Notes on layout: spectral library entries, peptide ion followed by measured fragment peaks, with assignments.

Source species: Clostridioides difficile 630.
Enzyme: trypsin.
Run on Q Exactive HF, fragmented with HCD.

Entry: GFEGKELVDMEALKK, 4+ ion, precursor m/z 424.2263
#1 102.056 <13.3> immonium E
#2 104.053 <11.5> immonium M
#3 110.072 <1.8>
#4 120.081 <100.0> immonium F
#5 129.103 <65.9> y1-H2O+
#6 130.086 <19.5> y1-NH3+
#7 136.076 <3.5>
#8 141.103 <23.2>
#9 143.757 <1.6>
#10 147.113 <27.5> y1+
#11 157.133 <1.9>
#12 169.097 <14.6>
#13 171.076 <7.5>
#14 175.119 <2.7>
#15 176.845 <1.6>
#16 177.103 <67.5> a2+
#17 185.165 <2.4>
#18 186.123 <3.8> internal GK
#19 199.181 <3.0>
#20 201.123 <2.6>
#21 205.097 <7.9> b2+
#22 209.982 <10.2>
#23 210.006 <3.8>
#24 215.103 <3.2> internal VD
#25 215.140 <2.4>
#26 219.079 <10.5>
#27 230.439 <1.5>
#28 240.134 <3.0>
#29 242.186 <6.9> internal LK
#30 244.165 <11.7>
#31 249.123 <3.5>
#32 257.196 <2.2> y2-H2O+
#33 260.196 <6.9>
#34 275.207 <10.3> y2+
#35 297.155 <2.9>
#36 301.097 <1.8>
#37 301.133 <2.0>
#38 302.102 <1.9>
#39 305.973 <2.4>
#40 332.129 <1.8> internal MEA
#41 360.210 <3.0> y6++
#42 376.118 <2.6> internal DME
#43 388.291 <4.0> y3+
#44 400.164 <2.2>
#45 401.163 <2.2>
#46 408.189 <2.1>
#47 417.723 <3.9> y7++
#48 426.197 <8.2>
#49 447.156 <3.6> internal DMEA
#50 459.332 <16.6> y4+
#51 470.183 <2.0>
#52 511.287 <2.5>
#53 514.267 <2.7>
#54 517.341 <2.2>
#55 521.274 <2.0>
#56 539.282 <15.2>
#57 540.277 <2.5>
#58 557.296 <3.9>
#59 558.276 <2.2>
#60 568.257 <3.9>
#61 569.260 <7.7>
#62 570.363 <2.8> y5-H2O+
#63 587.261 <3.4>
#64 588.280 <2.3>
#65 588.374 <17.7> y5+
#66 621.282 <2.5>
#67 648.301 <2.5> b6+
#68 677.365 <3.4>
#69 678.369 <21.7>
#70 679.364 <8.3>
#71 719.406 <6.6> y6+
#72 748.400 <2.7>
#73 749.404 <31.9>
#74 753.375 <4.0>
#75 761.383 <2.1> b7+
#76 771.382 <3.6>
#77 778.424 <2.4>
#78 834.429 <14.4> y7+
Estimated confidence: confident

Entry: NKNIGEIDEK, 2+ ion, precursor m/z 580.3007
#1 102.056 <4.5> immonium E
#2 106.919 <2.0>
#3 110.072 <44.4>
#4 112.088 <2.0>
#5 118.032 <2.2>
#6 129.103 <100.0> y1-H2O+
#7 130.087 <14.4> y1-NH3+
#8 136.076 <14.1>
#9 147.113 <30.3> y1+
#10 155.118 <8.8>
#11 175.120 <8.2>
#12 184.108 <11.8>
#13 185.092 <2.2>
#14 198.124 <10.7>
#15 199.071 <2.8>
#16 200.139 <57.1> internal NI-CO
#17 208.108 <13.0>
#18 209.092 <43.4>
#19 211.792 <2.2>
#20 211.811 <7.1>
#21 217.080 <2.5>
#22 222.122 <2.8>
#23 225.134 <11.2> b2-H2O+
#24 226.119 <31.3> b2-NH3+
#25 228.134 <9.9> internal NI
#26 240.135 <10.8>
#27 243.147 <21.7> b2+
#28 253.129 <4.9>
#29 258.145 <34.3> y2-H2O+
#30 273.136 <3.3>
#31 276.156 <33.5> y2+
#32 295.185 <2.6>
#33 297.194 <2.4>
#34 300.153 <3.5>
#35 301.129 <5.2>
#36 303.178 <42.2>
#37 305.984 <3.1>
#38 322.153 <3.3>
#39 339.177 <3.7> b3-H2O+
#40 340.161 <9.8> b3-NH3+
#41 357.190 <11.5> b3+
#42 358.161 <2.4> internal EID
#43 363.189 <3.3>
#44 364.189 <4.1>
#45 373.174 <3.2> y3-H2O+
#46 391.183 <18.8> y3+
#47 414.200 <4.4> internal NIGE
#48 415.187 <4.6> internal GEID
#49 451.224 <3.0>
#50 470.272 <4.4> b4+
#51 504.266 <17.7> y4+
#52 509.268 <2.8>
#53 510.731 <3.1>
#54 523.283 <3.6> y9++
#55 527.285 <2.5>
#56 528.272 <17.6>
#57 532.251 <3.3>
#58 537.275 <3.9>
#59 544.229 <4.2>
#60 562.256 <30.3>
#61 563.274 <2.9>
#62 571.794 <11.8> prec-NH3++
#63 629.256 <2.5>
#64 633.296 <11.2>
#65 639.315 <3.1> b6-NH3+
#66 690.333 <50.5> y6+
#67 703.345 <2.4>
#68 770.405 <4.5>
#69 780.381 <2.8>
#70 796.360 <8.8>
#71 803.416 <25.9> y7+
#72 883.389 <19.8>
#73 900.434 <11.4> y8-NH3+
#74 917.459 <53.2> y8+
#75 1020.446 <2.8>
Estimated confidence: confident

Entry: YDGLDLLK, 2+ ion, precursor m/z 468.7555
#1 119.049 <8.9>
#2 120.081 <2.5>
#3 129.103 <6.9> y1-H2O+
#4 130.087 <5.0> y1-NH3+
#5 136.076 <100.0> immonium Y
#6 136.085 <1.5>
#7 136.088 <1.5>
#8 143.118 <2.8> internal GL-CO
#9 147.045 <5.0>
#10 147.113 <10.2> y1+
#11 162.091 <1.0>
#12 171.113 <1.0> internal GL
#13 173.128 <1.3>
#14 199.180 <1.0>
#15 201.123 <1.2> internal LD-CO
#16 207.112 <4.2>
#17 228.133 <1.6>
#18 229.118 <3.7> internal LD
#19 233.092 <15.4>
#20 251.103 <10.9> a2+
#21 260.197 <9.1> y2+
#22 279.097 <6.3> b2+
#23 286.140 <13.7> internal DGL
#24 299.174 <1.2>
#25 305.984 <2.6>
#26 336.121 <2.3> b3+
#27 354.200 <1.3>
#28 371.228 <4.0>
#29 373.280 <6.1> y3+
#30 399.223 <7.9> internal GLDL
#31 401.168 <10.4> internal DGLD
#32 484.313 <1.3>
#33 486.256 <2.8>
#34 488.309 <6.2> y4+
#35 496.243 <1.1>
#36 512.307 <1.1>
#37 514.257 <5.6>
#38 549.230 <1.2>
#39 627.338 <1.2>
#40 648.303 <2.6>
#41 657.430 <1.6>
#42 658.414 <22.5> y6+
#43 755.428 <2.8> y7-H2O+
#44 773.443 <20.4> y7+
Estimated confidence: confident

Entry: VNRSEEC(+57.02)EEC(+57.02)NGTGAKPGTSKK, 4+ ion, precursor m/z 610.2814
#1 102.056 <11.3> immonium E
#2 110.071 <1.8>
#3 116.017 <4.3>
#4 129.067 <5.5>
#5 129.102 <23.8> y1-H2O+
#6 130.087 <5.5> y1-NH3+
#7 133.043 <16.7> immonium C(cam)
#8 147.113 <7.3> y1+
#9 149.045 <3.9>
#10 167.056 <1.7>
#11 175.119 <1.5>
#12 189.088 <1.3>
#13 199.071 <1.4>
#14 210.298 <6.6>
#15 217.082 <1.4>
#16 221.084 <12.2>
#17 225.044 <1.3>
#18 230.061 <1.3>
#19 239.095 <16.1>
#20 262.088 <2.0>
#21 271.661 <2.2>
#22 272.070 <4.5>
#23 272.169 <2.0>
#24 275.080 <2.0>
#25 281.050 <2.0>
#26 285.010 <7.9>
#27 287.133 <1.3>
#28 290.081 <6.5>
#29 299.062 <13.3>
#30 305.967 <1.2>
#31 309.185 <2.4> y6++
#32 344.177 <1.2>
#33 355.070 <100.0>
#34 358.172 <2.3> b6++
#35 362.241 <2.0> y3+
#36 364.694 <1.7>
#37 366.685 <1.7>
#38 370.223 <2.6> b3+
#39 373.078 <1.8>
#40 401.115 <1.7>
#41 408.211 <9.0>
#42 415.038 <6.7>
#43 418.996 <2.7>
#44 434.199 <1.3>
#45 437.262 <1.5> y9++
#46 442.201 <1.5>
#47 465.727 <2.0>
#48 466.222 <1.4>
#49 471.258 <6.4> internal PGTSK
#50 485.246 <5.1>
#51 486.237 <1.6>
#52 487.230 <1.9> internal NRSE
#53 487.787 <2.7> y10++
#54 489.058 <2.6>
#55 502.225 <1.3> internal RSEE
#56 507.284 <1.4> y11-H2O++
#57 509.242 <4.8>
#58 516.296 <10.2> y11++
#59 520.309 <1.5> y5+
#60 558.303 <1.7> a5+
#61 564.810 <1.7> y12-NH3++
#62 569.269 <1.5> b5-NH3+
#63 573.321 <10.4> y12++
#64 586.294 <11.1> b5+
#65 589.262 <2.1>
#66 599.350 <4.6> y6-H2O+
#67 616.268 <6.4>
#68 617.363 <27.5> y6+
#69 617.768 <8.0>
#70 618.267 <9.8>
#71 644.333 <1.4> y13-H2O++
#72 644.825 <6.2> y13-NH3++
#73 653.334 <13.7> y13++
#74 672.261 <1.4>
#75 687.340 <5.7> a6+
#76 700.347 <1.3>
#77 708.852 <6.8> y14-H2O++
#78 715.338 <24.8> b6+
#79 717.855 <8.9> y14++
#80 727.411 <1.6>
#81 745.461 <4.4> y7+
#82 764.860 <2.3>
#83 773.369 <2.6> y15-H2O++
#84 773.873 <4.0> y15-NH3++
#85 774.338 <1.4>
#86 776.301 <2.3>
#87 782.376 <5.3> y15++
#88 784.363 <2.6>
#89 853.875 <1.7> y16-NH3++
#90 873.519 <8.7> y9+
#91 875.364 <9.2> b7+
#92 885.479 <1.4>
#93 905.334 <2.2>
#94 974.566 <1.7> y10+
#95 976.421 <2.5> a8+
#96 1004.413 <7.3> b8+
#97 1031.579 <4.6> y11+
#98 1133.453 <5.2> b9+
#99 1310.654 <1.4>
#100 2109.203 <1.3>
Estimated confidence: confident

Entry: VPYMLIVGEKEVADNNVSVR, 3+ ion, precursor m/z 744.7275
#1 120.081 <34.5>
#2 129.103 <76.4>
#3 133.043 <23.9>
#4 136.076 <57.0> immonium Y
#5 141.102 <11.1>
#6 147.114 <10.3>
#7 159.078 <6.5>
#8 159.092 <10.0>
#9 169.098 <7.2>
#10 169.134 <48.6> a2+
#11 170.471 <6.4>
#12 175.119 <56.1> y1+
#13 183.113 <7.5>
#14 186.124 <69.7> internal NV-CO
#15 197.129 <44.5> b2+
#16 199.181 <60.1> internal LI-CO
#17 201.123 <8.6>
#18 214.119 <87.3> internal NV
#19 225.125 <6.4>
#20 227.176 <36.7> internal LI
#21 228.099 <12.2>
#22 233.129 <63.4> internal PY-CO
#23 235.107 <9.0>
#24 235.146 <6.2>
#25 240.133 <11.7> internal EK-H2O
#26 243.108 <7.8>
#27 245.132 <23.3> internal ML
#28 258.147 <6.2> internal EK
#29 261.124 <86.9> internal PY
#30 267.116 <9.8> internal YM-CO
#31 268.131 <7.5>
#32 285.157 <60.6>
#33 290.147 <8.5>
#34 295.112 <22.2> internal YM
#35 305.980 <14.4>
#36 312.156 <8.1>
#37 334.175 <8.4>
#38 347.100 <25.2>
#39 358.213 <9.1>
#40 360.195 <13.2> b3+
#41 361.219 <10.7> y3+
#42 382.215 <6.2>
#43 392.164 <76.4> internal PYM
#44 403.236 <10.1>
#45 408.195 <25.7> internal YML
#46 448.223 <11.0>
#47 460.292 <6.6> y4+
#48 468.736 <64.1>
#49 477.255 <6.9>
#50 491.236 <12.4> b4+
#51 505.247 <56.1> internal PYML
#52 516.314 <12.7>
#53 543.278 <22.3>
#54 574.336 <24.5> y5+
#55 574.774 <8.1>
#56 576.316 <10.3>
#57 581.307 <7.6>
#58 604.319 <26.7> b5+
#59 615.824 <25.0> y11++
#60 618.330 <43.0> internal PYMLI
#61 629.396 <11.8>
#62 642.348 <7.3>
#63 671.351 <6.6> y6-NH3+
#64 688.380 <61.5> y6+
#65 700.352 <9.4> y13-NH3++
#66 708.856 <39.0> y13++
#67 712.038 <11.9>
#68 717.403 <31.2> b6+
#69 758.397 <60.0> y14++
#70 803.405 <63.6> y7+
#71 807.378 <46.1>
#72 814.937 <36.5> y15++
#73 815.475 <29.7>
#74 824.403 <7.2>
#75 842.893 <71.3>
#76 862.941 <9.8>
#77 871.466 <53.5> y16++
#78 874.439 <100.0> y8+
#79 887.480 <61.5>
#80 892.434 <37.3>
#81 936.464 <13.9> b17++
#82 936.997 <49.6> y17++
#83 971.467 <34.5> b18-NH3++
#84 973.504 <74.3> y9+
#85 973.956 <28.1>
#86 974.480 <56.8>
#87 1000.566 <41.0>
#88 1003.460 <15.1>
#89 1009.489 <33.4>
#90 1009.982 <49.1>
#91 1018.531 <54.2> y18++
#92 1028.613 <24.2>
#93 1067.057 <11.4> y19++
#94 1102.542 <76.2> y10+
#95 1128.631 <9.8>
#96 1131.533 <8.3>
#97 1230.655 <28.0> y11+
#98 1242.667 <8.0> b11-NH3+
#99 1416.702 <45.3> y13+
#100 1515.778 <12.4> y14+
Estimated confidence: confident

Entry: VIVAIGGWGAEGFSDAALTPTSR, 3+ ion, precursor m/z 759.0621
#1 101.072 <2.1>
#2 102.055 <2.4> immonium E
#3 120.081 <56.2> immonium F
#4 129.102 <3.4>
#5 136.076 <3.4>
#6 143.118 <2.3> internal VA-CO
#7 157.133 <1.9> internal AI-CO
#8 159.092 <9.6> immonium W
#9 171.113 <8.1> internal VA
#10 175.120 <11.3> y1+
#11 177.102 <6.6>
#12 185.128 <2.6> internal AI
#13 185.165 <42.3> a2+
#14 187.071 <2.7> internal EG
#15 187.144 <2.9> internal LT-CO
#16 199.107 <3.4> internal TP
#17 200.139 <2.6>
#18 203.066 <2.7> internal SD
#19 207.113 <2.0>
#20 213.160 <55.4> b2+
#21 215.140 <2.1> internal LT
#22 230.630 <2.0> y4++
#23 239.175 <2.6>
#24 258.108 <3.5> internal GAE
#25 262.149 <2.5> y2+
#26 267.208 <2.7>
#27 270.181 <4.1>
#28 274.103 <6.6> internal SDA
#29 284.197 <27.8> internal IVA
#30 285.155 <2.1>
#31 301.128 <3.2> internal GGW
#32 305.983 <3.3>
#33 312.188 <2.9>
#34 312.228 <38.0> b3+
#35 315.136 <2.5>
#36 341.218 <3.0> internal VAIG
#37 345.140 <2.3> internal SDAA
#38 355.270 <10.6> a4+
#39 358.151 <2.5> internal GGWG
#40 383.266 <60.2> b4+
#41 384.166 <1.9>
#42 397.281 <10.9> internal IVAI
#43 401.195 <3.1>
#44 403.165 <2.1>
#45 407.157 <2.7> internal GFSD
#46 429.185 <7.4>
#47 440.287 <8.5>
#48 442.239 <3.8> y4-H2O+
#49 443.226 <13.1> y4-NH3+
#50 460.177 <2.6>
#51 460.251 <91.6> y4+
#52 468.358 <3.5> a5+
#53 471.233 <2.9>
#54 496.349 <15.0> b5+
#55 511.326 <2.4>
#56 517.276 <15.4>
#57 542.274 <2.3>
#58 543.285 <2.1> y5-H2O+
#59 544.279 <2.4> y5-NH3+
#60 553.374 <2.5> b6+
#61 558.233 <7.0>
#62 561.199 <2.0>
#63 561.299 <100.0> y5+
#64 610.389 <6.9> b7+
#65 615.251 <2.5>
#66 630.364 <2.3>
#67 656.375 <3.1> y6-H2O+
#68 660.270 <1.9>
#69 664.249 <1.9>
#70 674.384 <81.7> y6+
#71 683.388 <3.5>
#72 712.357 <2.5>
#73 727.409 <6.2> y7-H2O+
#74 744.307 <2.3>
#75 745.421 <69.3> y7+
#76 762.320 <2.4>
#77 796.469 <8.2> b8+
#78 799.392 <2.0>
#79 816.459 <37.5> y8+
#80 831.353 <2.1>
#81 853.490 <3.4> b9+
#82 898.450 <2.4>
#83 924.528 <3.6> b10+
#84 931.484 <31.2> y9+
#85 947.386 <2.1>
#86 964.383 <6.7>
#87 978.373 <1.9>
#88 1000.494 <7.4> y10-H2O+
#89 1018.518 <42.4> y10+
#90 1053.566 <3.2> b11+
#91 1077.469 <3.4>
#92 1110.591 <10.1> b12+
#93 1148.525 <1.9>
#94 1165.589 <7.4> y11+
#95 1204.590 <3.2> y12-H2O+
#96 1222.610 <19.6> y12+
#97 1333.642 <2.9> y13-H2O+
#98 1351.643 <8.2> y13+
#99 1479.701 <6.9> y15+
#100 1480.684 <2.2>
Estimated confidence: confident